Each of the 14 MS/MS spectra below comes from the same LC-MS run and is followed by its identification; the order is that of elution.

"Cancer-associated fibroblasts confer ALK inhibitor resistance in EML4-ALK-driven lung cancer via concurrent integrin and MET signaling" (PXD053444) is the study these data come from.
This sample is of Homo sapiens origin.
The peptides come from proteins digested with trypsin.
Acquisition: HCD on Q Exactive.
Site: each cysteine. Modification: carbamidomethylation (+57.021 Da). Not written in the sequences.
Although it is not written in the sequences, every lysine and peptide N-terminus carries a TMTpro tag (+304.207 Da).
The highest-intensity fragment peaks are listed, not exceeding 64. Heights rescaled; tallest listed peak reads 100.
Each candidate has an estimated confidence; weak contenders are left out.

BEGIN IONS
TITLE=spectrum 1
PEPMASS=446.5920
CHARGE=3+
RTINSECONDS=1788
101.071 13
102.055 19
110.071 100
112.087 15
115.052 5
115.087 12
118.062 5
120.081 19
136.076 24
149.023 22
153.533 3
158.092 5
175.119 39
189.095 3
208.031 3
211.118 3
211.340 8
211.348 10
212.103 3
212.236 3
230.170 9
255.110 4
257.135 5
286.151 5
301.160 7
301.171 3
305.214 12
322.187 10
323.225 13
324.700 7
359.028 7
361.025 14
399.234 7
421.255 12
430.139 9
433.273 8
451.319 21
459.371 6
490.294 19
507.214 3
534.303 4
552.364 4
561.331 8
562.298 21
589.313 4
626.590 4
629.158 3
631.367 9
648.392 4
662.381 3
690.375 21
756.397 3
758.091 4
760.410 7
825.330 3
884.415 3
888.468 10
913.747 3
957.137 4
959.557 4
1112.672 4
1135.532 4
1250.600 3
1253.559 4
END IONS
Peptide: QGAEARVFR
Probability: 99%
Runners-up: nothing close
Bonds covered: 7 of 8
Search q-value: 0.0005
Observed mass: 1336.754 Da
Residues the ladder does not order: A5-R6
Matched peaks:
175.119: y1
322.187: y2
421.255: y3
648.392: y5
324.700: y5++
433.273: b1
490.294: b2
561.331: b3
690.375: b4
158.092: y1-NH3
631.367: y5-NH3
760.410: y6-NH3
888.468: y8-NH3
662.381: a4
101.071: imm(Q)
102.055: imm(E)
112.087: imm(R-NH3)
120.081: imm(F)
305.214: whole tag

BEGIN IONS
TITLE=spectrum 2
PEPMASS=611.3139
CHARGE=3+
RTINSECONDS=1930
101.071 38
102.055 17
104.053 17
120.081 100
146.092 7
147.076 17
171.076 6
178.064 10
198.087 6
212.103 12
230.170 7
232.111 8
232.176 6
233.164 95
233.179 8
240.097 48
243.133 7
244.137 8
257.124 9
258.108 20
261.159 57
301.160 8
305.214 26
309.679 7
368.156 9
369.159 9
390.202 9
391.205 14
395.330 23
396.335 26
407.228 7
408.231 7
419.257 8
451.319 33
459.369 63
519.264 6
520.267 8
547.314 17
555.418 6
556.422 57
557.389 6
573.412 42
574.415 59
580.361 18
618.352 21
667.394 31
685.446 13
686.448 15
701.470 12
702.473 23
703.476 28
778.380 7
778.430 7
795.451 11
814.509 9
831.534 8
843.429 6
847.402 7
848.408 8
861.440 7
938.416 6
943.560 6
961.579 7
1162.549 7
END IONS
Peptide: NQACCVQSEK
Probability: 90%
Runners-up: nothing close
Bonds covered: 9 of 9
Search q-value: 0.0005
Observed mass: 1830.920 Da
Residues the ladder does not order: none
Matched peaks:
451.319: y1
580.361: y2
667.394: y3
795.451: y4
419.257: b1
547.314: b2
618.352: b3
778.380: b4
938.416: b5
778.430: y4-NH3
519.264: y6-NH3++
101.071: imm(Q)
102.055: imm(E)
305.214: whole tag

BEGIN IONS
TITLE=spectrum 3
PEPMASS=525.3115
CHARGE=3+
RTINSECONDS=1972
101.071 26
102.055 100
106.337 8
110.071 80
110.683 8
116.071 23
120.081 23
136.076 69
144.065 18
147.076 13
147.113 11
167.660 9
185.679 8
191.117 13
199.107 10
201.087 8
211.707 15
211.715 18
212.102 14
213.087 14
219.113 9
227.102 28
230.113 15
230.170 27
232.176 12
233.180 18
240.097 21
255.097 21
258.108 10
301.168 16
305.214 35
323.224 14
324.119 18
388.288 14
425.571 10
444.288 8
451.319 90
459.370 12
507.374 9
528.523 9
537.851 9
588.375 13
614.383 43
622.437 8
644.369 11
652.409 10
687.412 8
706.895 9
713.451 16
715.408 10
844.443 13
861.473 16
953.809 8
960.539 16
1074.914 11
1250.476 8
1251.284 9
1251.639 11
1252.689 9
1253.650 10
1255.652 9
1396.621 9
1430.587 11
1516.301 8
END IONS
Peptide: RAEAEVYK
Probability: 90%
Runners-up: nothing close
Bonds covered: 3 of 7
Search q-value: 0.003
Observed mass: 1572.913 Da
Residues the ladder does not order: R1-E5
Matched peaks:
451.319: y1
614.383: y2
713.451: y3
861.473: b5
960.539: b6
644.369: b3-NH3
715.408: b4-NH3
844.443: b5-NH3
102.055: imm(E)
136.076: imm(Y)
305.214: whole tag

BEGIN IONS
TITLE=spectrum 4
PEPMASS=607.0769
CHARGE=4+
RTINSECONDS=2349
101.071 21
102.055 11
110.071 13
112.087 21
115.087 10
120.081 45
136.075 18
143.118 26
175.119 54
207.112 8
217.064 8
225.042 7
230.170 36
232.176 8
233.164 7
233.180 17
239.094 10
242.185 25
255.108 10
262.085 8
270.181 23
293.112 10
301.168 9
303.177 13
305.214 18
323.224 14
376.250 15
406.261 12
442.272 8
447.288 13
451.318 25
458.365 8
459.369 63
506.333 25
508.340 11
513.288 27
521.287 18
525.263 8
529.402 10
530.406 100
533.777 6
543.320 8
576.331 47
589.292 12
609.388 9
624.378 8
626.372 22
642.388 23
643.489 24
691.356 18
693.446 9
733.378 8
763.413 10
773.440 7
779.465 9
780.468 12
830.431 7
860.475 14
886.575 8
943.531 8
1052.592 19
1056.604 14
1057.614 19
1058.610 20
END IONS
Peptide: AAEDRLASTGSGQSFLARQR
Probability: 90%
Runners-up: nothing close
Bonds covered: 7 of 19
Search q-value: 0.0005
Observed mass: 2424.278 Da
Residues the ladder does not order: R5-L6, A7-R18
Matched peaks:
175.119: y1
303.177: y2
733.378: y14++
376.250: b1
447.288: b2
576.331: b3
691.356: b4
513.288: y4-NH3
626.372: y5-NH3
773.440: y6-NH3
860.475: y7-NH3
830.431: b5-NH3
101.071: imm(Q)
102.055: imm(E)
112.087: imm(R-NH3)
120.081: imm(F)
305.214: whole tag

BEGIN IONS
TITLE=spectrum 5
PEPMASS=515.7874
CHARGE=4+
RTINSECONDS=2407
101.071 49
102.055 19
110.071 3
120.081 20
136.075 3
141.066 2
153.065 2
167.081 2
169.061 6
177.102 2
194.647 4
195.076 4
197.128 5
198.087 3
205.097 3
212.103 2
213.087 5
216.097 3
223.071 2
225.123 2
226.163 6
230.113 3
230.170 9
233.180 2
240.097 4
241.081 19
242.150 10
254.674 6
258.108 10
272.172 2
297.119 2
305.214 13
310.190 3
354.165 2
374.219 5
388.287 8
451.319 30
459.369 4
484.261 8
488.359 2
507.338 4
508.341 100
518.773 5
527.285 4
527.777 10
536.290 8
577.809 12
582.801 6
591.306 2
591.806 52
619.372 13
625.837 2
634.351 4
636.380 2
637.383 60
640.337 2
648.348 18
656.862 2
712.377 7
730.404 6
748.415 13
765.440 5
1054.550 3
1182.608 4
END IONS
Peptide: REFTESQLQEGK
Probability: 99%
Runners-up: nothing close
Bonds covered: 7 of 11
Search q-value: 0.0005
Observed mass: 2059.120 Da
Residues the ladder does not order: R1-E5
Matched peaks:
451.319: y1
226.163: y1++
508.341: y2
254.674: y2++
637.383: y3
765.440: y4
484.261: b5++
1054.550: b6
527.777: b6++
1182.608: b7
591.806: b7++
648.348: b8++
712.377: b9++
619.372: y3-H2O
310.190: y3-H2O++
748.415: y4-NH3
374.219: y4-H2O++
518.773: b6-H2O++
582.801: b7-H2O++
198.087: SQ-H2O internal
216.097: SQ internal
230.113: QE-CO internal
240.097: QE-H2O internal
242.150: QL internal
258.108: QE internal
101.071: imm(Q)
102.055: imm(E)
120.081: imm(F)
305.214: whole tag

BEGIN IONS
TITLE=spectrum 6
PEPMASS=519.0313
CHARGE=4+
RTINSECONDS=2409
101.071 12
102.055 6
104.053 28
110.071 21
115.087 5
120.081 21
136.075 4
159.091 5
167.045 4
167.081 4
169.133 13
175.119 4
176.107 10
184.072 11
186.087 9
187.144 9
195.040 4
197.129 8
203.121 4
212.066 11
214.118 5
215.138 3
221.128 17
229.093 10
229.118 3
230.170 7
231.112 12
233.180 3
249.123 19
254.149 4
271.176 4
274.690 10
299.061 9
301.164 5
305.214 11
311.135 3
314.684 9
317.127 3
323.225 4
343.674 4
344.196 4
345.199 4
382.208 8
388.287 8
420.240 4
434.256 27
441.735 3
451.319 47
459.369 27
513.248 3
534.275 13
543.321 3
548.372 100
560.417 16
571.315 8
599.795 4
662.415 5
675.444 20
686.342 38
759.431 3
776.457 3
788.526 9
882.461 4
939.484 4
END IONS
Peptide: EHDPVGQMVNNPK
Probability: 99%
Runners-up: nothing close
Bonds covered: 11 of 12
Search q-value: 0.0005
Observed mass: 2072.096 Da
Residues the ladder does not order: P4-V5
Matched peaks:
451.319: y1
548.372: y2
274.690: y2++
662.415: y3
776.457: y4
434.256: b1
571.315: b2
686.342: b3
343.674: b3++
882.461: b5
441.735: b5++
939.484: b6
534.275: b7++
599.795: b8++
759.431: y4-NH3
543.321: a2
169.133: PV-CO internal
186.087: GQ internal
197.129: PV internal
214.118: VN internal
229.093: NN internal
254.149: PVG internal
317.127: GQM internal
382.208: PVGQ internal
513.248: PVGQM internal
101.071: imm(Q)
102.055: imm(E)
104.053: imm(M)
110.071: imm(H)
305.214: whole tag

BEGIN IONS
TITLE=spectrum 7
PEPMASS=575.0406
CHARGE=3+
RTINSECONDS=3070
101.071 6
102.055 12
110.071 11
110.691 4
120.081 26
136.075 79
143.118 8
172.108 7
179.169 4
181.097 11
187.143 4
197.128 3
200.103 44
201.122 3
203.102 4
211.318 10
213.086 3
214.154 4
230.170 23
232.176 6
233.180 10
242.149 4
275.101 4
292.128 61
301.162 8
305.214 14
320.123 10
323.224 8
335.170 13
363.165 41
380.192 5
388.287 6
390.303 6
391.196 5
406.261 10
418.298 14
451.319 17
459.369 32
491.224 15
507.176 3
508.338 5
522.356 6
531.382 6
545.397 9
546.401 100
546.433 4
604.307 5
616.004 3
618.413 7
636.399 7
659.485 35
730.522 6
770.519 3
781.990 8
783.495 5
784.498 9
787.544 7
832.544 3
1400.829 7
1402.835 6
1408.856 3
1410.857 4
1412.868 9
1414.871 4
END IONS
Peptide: LLSITVRNAK
Probability: 90%
Runners-up: nothing close
Bonds covered: 7 of 9
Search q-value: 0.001
Observed mass: 1722.100 Da
Residues the ladder does not order: I4-T5, V6-R7
Matched peaks:
451.319: y1
522.356: y2
636.399: y3
418.298: b1
531.382: b2
618.413: b3
832.544: b5
390.303: a1
305.214: whole tag

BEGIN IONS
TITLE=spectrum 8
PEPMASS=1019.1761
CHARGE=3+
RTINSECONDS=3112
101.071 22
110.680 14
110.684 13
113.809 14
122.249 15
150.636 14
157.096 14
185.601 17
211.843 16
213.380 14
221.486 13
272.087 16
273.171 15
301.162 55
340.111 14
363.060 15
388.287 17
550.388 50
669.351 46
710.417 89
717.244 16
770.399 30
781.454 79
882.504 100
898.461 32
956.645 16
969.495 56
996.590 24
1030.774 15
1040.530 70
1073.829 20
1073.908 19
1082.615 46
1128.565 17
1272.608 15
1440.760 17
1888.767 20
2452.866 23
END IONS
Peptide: GGSYTQAASSDSAQGSDVSLTACKV
Probability: 90%
Runners-up: nothing close
Bonds covered: 11 of 24
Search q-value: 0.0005
Observed mass: 3054.506 Da
Residues the ladder does not order: G1-Y4, S9-Q14, G15-V18, S19-L20, K24-V25
Matched peaks:
550.388: y2
710.417: y3
781.454: y4
882.504: y5
1082.615: y7
1440.760: y11
669.351: b4
770.399: b5
898.461: b6
969.495: b7
1040.530: b8
101.071: imm(Q)

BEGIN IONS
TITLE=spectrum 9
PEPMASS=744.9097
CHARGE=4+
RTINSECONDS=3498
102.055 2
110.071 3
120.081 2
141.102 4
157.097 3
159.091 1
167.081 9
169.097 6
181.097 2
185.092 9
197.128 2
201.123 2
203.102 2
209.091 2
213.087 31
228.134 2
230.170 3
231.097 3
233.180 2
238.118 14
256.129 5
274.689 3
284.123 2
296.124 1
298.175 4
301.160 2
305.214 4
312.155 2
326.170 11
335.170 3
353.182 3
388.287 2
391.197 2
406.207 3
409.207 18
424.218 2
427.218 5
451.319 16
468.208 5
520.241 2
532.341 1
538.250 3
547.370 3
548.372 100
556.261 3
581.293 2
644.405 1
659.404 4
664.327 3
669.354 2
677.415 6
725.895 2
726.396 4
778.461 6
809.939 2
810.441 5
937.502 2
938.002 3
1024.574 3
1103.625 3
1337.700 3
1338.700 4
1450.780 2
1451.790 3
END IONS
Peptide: YRSEALPTDLPAPSAPDLTEPK
Probability: 90%
Runners-up: nothing close
Bonds covered: 9 of 21
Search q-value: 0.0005
Observed mass: 2975.610 Da
Residues the ladder does not order: Y1-L6, P7-D9, P11-A12, P13-A15, P16-L18
Matched peaks:
451.319: y1
548.372: y2
274.689: y2++
677.415: y3
778.461: y4
1103.625: y7
1024.574: b6
1337.700: b9
669.354: b9++
1450.780: b10
725.895: b10++
809.939: b12++
937.502: b15++
659.404: y3-H2O
141.102: PA-CO internal
157.097: PS-CO internal
167.081: PS-H2O internal
169.097: PA internal
185.092: PS internal
203.102: TE-CO internal
213.087: PD internal
231.097: TE internal
238.118: APS-H2O internal
256.129: APS internal
284.123: APD internal
326.170: DLP internal
353.182: PAPS internal
424.218: PAPSA internal
427.218: LPTD internal
468.208: PSAPD internal
556.261: PDLTE internal
581.293: PSAPDL internal
102.055: imm(E)
305.214: whole tag
938.002: b15++ 13C
1338.700: b9 13C
1451.790: b10 13C

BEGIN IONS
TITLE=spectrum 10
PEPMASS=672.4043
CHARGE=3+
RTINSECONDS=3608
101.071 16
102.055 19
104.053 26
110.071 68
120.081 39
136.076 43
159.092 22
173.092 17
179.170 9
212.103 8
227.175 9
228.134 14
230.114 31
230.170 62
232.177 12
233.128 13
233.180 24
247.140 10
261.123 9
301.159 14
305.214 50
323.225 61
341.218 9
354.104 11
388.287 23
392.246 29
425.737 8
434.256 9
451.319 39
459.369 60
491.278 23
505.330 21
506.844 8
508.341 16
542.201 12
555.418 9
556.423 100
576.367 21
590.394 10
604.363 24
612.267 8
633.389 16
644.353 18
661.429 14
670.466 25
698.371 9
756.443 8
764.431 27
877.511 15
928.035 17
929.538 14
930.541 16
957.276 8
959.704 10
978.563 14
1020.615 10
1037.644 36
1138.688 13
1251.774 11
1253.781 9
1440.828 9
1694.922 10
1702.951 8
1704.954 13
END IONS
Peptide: SLAGMLTPYVARK
Probability: 99%
Runners-up: nothing close
Bonds covered: 8 of 12
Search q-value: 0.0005
Observed mass: 2014.191 Da
Residues the ladder does not order: P8-R12
Matched peaks:
451.319: y1
1037.644: y6
1138.688: y7
1251.774: y8
392.246: b1
505.330: b2
576.367: b3
633.389: b4
764.431: b5
877.511: b6
978.563: b7
590.394: y2-NH3
661.429: y3-NH3
1020.615: y6-NH3
104.053: imm(M)
136.076: imm(Y)
305.214: whole tag

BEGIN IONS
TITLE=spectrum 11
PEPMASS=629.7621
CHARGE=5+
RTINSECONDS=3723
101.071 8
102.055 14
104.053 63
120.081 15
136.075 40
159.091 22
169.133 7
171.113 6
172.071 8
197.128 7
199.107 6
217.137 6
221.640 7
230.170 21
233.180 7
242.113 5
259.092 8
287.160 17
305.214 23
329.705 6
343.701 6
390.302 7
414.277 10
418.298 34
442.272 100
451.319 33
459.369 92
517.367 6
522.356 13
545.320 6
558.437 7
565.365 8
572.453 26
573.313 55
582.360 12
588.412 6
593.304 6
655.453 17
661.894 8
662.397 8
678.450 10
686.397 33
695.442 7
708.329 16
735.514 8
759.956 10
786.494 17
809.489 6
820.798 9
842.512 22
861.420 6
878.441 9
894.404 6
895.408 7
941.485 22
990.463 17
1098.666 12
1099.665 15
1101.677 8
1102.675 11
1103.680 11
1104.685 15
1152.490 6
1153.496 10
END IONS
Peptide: HMLPTVLRMAGDPVANVRFNVAK
Probability: 90%
Runners-up: nothing close
Bonds covered: 8 of 22
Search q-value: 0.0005
Observed mass: 3143.774 Da
Residues the ladder does not order: P4-G11, P13-V14, A15-V21
Matched peaks:
451.319: y1
522.356: y2
661.894: y9++
759.956: y11++
545.320: y12+++
442.272: b1
221.640: b1++
573.313: b2
287.160: b2++
686.397: b3
343.701: b3++
414.277: a1
104.053: imm(M)
120.081: imm(F)
305.214: whole tag
662.397: y9++ 13C

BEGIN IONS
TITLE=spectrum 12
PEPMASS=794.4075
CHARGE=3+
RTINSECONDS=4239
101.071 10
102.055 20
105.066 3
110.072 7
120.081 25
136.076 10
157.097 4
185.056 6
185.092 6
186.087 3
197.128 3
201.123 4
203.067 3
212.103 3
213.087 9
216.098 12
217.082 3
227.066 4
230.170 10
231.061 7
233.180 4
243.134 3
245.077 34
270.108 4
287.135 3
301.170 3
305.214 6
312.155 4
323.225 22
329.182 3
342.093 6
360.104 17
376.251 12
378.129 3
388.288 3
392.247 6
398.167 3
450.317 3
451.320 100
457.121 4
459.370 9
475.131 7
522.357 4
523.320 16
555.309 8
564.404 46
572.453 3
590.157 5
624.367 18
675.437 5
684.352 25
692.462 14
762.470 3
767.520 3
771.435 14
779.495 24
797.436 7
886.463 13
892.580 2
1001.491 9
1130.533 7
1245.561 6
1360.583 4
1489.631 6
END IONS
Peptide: AFTFDDEDDELSQLK
Probability: 99%
Runners-up: nothing close
Bonds covered: 14 of 14
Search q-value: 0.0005
Observed mass: 2380.201 Da
Residues the ladder does not order: none
Matched peaks:
451.320: y1
564.404: y2
692.462: y3
779.495: y4
892.580: y5
376.251: b1
523.320: b2
624.367: b3
771.435: b4
886.463: b5
1001.491: b6
1130.533: b7
1245.561: b8
1360.583: b9
1489.631: b10
675.437: y3-NH3
762.470: y4-NH3
201.123: LS internal
203.067: DD-CO internal
216.098: SQ internal
217.082: DE-CO internal
227.066: DE-H2O internal
231.061: DD internal
243.134: EL internal
245.077: DE internal
329.182: LSQ internal
342.093: DDE-H2O internal
360.104: DDE internal
378.129: FDD internal
475.131: DDED internal
101.071: imm(Q)
102.055: imm(E)
120.081: imm(F)
305.214: whole tag

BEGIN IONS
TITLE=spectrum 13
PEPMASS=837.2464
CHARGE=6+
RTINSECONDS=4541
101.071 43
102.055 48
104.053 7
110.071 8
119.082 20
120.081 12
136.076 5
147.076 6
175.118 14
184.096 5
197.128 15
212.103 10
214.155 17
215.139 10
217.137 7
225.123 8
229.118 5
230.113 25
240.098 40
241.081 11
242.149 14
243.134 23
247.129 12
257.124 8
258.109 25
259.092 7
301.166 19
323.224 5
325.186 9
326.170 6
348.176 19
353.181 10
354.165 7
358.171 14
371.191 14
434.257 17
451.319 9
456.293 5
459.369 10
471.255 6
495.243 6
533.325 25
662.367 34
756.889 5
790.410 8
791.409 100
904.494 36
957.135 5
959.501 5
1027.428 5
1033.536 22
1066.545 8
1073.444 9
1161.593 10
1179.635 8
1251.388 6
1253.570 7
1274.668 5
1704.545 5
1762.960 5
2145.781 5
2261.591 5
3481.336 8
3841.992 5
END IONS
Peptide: EVEELEQLTQQLMQDMEHPQRQNVAVNELCGRCHQPLAR
Probability: 90%
Runners-up: nothing close
Bonds covered: 10 of 38
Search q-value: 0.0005
Observed mass: 5017.435 Da
Residues the ladder does not order: T9-Q35, P36-A38
Matched peaks:
175.118: y1
456.293: y4
434.257: b1
533.325: b2
662.367: b3
791.409: b4
904.494: b5
1033.536: b6
1161.593: b7
1274.668: b8
353.181: LEQ-H2O internal
358.171: TQQ internal
371.191: LEQ internal
471.255: QLTQ internal
101.071: imm(Q)
102.055: imm(E)
104.053: imm(M)
110.071: imm(H)

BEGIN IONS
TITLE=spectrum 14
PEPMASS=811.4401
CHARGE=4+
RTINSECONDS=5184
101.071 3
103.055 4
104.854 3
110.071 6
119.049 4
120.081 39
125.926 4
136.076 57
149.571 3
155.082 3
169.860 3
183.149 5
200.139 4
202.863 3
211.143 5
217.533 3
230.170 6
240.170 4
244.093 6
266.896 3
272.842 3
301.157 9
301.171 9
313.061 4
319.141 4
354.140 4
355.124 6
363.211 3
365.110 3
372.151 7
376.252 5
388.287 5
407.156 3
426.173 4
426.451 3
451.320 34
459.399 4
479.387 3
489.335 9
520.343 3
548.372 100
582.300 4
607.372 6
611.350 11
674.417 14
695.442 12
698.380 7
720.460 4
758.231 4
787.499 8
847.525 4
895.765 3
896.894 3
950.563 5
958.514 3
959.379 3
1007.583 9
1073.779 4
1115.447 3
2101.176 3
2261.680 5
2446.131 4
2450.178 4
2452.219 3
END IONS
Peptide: AIANLYGPLMALNHMVQQDYFPK
Probability: 90%
Runners-up: nothing close
Bonds covered: 9 of 22
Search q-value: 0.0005
Observed mass: 3241.731 Da
Residues the ladder does not order: A3-N4, P8-Y20
Matched peaks:
451.320: y1
548.372: y2
695.442: y3
376.252: b1
489.335: b2
674.417: b4
787.499: b5
950.563: b6
1007.583: b7
155.082: GP internal
183.149: PL-CO internal
211.143: PL internal
244.093: QD internal
372.151: QQD internal
407.156: QDY internal
101.071: imm(Q)
110.071: imm(H)
120.081: imm(F)
136.076: imm(Y)